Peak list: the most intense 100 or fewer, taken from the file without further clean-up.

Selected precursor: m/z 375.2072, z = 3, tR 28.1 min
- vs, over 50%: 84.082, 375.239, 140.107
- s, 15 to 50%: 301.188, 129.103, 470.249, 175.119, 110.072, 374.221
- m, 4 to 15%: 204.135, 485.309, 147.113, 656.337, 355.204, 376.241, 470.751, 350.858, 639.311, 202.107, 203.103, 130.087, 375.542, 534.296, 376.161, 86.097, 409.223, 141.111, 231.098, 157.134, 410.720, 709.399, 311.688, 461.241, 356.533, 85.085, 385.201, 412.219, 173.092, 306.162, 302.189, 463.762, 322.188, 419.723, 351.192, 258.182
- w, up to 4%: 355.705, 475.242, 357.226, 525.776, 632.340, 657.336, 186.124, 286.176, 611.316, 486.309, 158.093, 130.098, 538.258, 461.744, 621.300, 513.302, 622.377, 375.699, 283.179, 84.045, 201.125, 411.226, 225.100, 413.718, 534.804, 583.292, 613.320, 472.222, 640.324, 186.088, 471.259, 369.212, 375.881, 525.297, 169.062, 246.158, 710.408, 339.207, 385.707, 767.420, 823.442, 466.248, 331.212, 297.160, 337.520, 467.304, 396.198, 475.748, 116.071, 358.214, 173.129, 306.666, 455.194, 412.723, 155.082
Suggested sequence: K[Propionyl]TESHK[Propionyl]PGK
Match confidence: 65%
Also possible: [Propionyl]-KTESHK[Propionyl]PGK (prob. 20%)
Species: Homo sapiens
Fragment matches, taking the likeliest candidate:
imm. E-H2O: 84.045
imm. K-NH3: 84.082
imm. K-NH3 isotope: 85.085
imm. H: 110.072
y1-H2O: 129.103
y1-NH3: 130.087
y1: 147.113
a1: 157.134
y2-H2O: 186.124
y2: 204.135
a2: 258.182
y3-H2O: 283.179
b2: 286.176
y3: 301.188
y3 isotope: 302.189
y5^2+: 311.688
y6^2+: 355.204
y6^2+ isotope: 355.705
internal-SHK[Propionyl]: 409.223
y7-H2O^2+: 410.720
b6^2+: 412.219
b6^2+ isotope: 412.723
y7^2+: 419.723
y8-H2O^2+: 461.241
y8-H2O^2+ isotope: 461.744
y8^2+: 470.249
y8^2+ isotope: 470.751
y4: 485.309
y4 isotope: 486.309
a5: 611.316
b5-H2O: 621.300
b5: 639.311
y6: 709.399
y6 isotope: 710.408

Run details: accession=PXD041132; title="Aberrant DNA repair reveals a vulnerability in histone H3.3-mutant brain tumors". In terms of species, the sample is from Homo sapiens. Experimental condition: strain: U2OS; material: cells (histone gel bands from total extract). The digest was prepared with trypsin. Fragmentation by HCD; spectra measured on Q Exactive HF.